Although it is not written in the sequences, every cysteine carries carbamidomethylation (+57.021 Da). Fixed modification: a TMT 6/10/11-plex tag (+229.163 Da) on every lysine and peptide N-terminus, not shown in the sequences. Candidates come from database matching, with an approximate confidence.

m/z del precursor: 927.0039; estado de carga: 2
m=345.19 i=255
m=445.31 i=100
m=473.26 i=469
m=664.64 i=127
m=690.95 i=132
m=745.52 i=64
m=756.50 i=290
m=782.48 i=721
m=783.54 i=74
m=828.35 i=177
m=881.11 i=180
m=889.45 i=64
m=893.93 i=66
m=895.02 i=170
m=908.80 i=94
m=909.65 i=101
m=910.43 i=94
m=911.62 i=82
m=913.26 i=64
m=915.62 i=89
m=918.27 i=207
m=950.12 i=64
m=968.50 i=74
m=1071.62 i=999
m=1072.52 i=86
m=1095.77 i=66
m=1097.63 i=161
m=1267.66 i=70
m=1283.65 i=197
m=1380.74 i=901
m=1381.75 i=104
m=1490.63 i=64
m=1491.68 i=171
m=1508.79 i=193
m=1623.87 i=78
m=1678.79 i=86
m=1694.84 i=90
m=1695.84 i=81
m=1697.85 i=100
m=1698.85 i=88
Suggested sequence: DQPPN(deam)SVEGLLNALR 99%
Modified residues: deamidation on N5; Elemental formula: C77[13C]4H134N21[15N]O27; Calculated monoisotopic mass: 1851.9893 Da; Matched intensity: 70%; Bond coverage: 8 of 14; Protein: CYFIP-related Rac1 interactor B (CYRIB, Q9NUQ9); Position in protein: 290-304; Order not shown by the fragments: P4-N5, S6-V7, G9-L10, L11-L14
Assigned peaks: b1 = 345.19 | a2 = 445.31 | y4 or b2 = 473.26 | y13(2+) = 690.95 | y7 = 756.50 | b5 = 782.48 | b5 13C = 783.54 | prec-H2O(2+) = 918.27 | b7 = 968.50 | y10 = 1071.62 | y10 13C = 1072.52 | b8 = 1097.63 | b10 = 1267.66 | y12 = 1283.65 | y13 = 1380.74 | y13 13C = 1381.75 | y14 = 1508.79 | b14 = 1678.79

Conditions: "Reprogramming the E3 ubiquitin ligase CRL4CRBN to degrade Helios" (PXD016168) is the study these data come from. Species: Homo sapiens. Recorded for this sample: run type: fraction series; strain: Jurkat; material: cells; health: T-cell acute lymphoblastic leukemia cell line; time: 4 hours; tmt channels: vehicle (DMSO) x3, ALV1 1 µM, ALV2 1 µM; fraction: 3. Digestion protease: trypsin. Fragmentation was carried out by CID, with Orbitrap Fusion Lumos as the instrument. Fragment m/z values are accurate only to about 0.5.